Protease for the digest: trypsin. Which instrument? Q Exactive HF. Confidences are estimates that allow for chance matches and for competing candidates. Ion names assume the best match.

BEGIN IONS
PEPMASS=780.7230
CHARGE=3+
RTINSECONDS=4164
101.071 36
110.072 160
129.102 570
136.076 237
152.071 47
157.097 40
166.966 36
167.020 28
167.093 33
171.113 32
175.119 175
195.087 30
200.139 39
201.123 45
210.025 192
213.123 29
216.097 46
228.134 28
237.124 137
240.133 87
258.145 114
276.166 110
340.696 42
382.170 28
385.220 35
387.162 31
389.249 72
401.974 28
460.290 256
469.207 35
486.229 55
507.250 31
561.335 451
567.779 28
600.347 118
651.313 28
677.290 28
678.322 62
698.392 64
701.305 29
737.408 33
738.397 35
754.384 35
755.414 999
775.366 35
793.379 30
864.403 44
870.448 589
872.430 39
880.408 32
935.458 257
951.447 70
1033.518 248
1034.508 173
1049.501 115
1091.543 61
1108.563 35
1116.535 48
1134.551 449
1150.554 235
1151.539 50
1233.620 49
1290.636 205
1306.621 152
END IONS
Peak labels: nothing assigned
Proposed sequence: no confident match